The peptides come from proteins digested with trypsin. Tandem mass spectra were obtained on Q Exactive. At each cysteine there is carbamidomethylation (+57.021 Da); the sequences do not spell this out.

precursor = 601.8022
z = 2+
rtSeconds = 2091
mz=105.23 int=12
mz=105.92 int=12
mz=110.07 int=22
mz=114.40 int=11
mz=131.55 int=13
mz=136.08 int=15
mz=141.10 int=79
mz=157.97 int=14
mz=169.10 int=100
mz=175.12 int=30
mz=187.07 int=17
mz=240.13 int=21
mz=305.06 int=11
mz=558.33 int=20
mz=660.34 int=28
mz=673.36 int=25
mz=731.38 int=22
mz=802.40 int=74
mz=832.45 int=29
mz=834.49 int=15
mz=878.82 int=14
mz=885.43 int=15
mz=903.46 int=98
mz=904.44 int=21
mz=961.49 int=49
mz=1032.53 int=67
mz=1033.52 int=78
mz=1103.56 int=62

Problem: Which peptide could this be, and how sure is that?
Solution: ADITEDNGIVR
Reliability: firm, 99%

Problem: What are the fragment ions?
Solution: 175.12 = y1, 558.33 = y5, 673.36 = y6, 802.40 = y7, 903.46 = y8, 187.07 = b2, 885.43 = y8-H2O

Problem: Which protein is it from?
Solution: Diaminopimelate epimerase (dapF, A0AAP3YHS7), residues 109 to 119.

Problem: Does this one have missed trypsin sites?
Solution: Missed cleavages: none.

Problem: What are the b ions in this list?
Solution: b2.

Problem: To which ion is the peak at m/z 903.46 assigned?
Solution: m/z 903.46, ion y8, the last 8 residues (TEDNGIVR), charge 1+.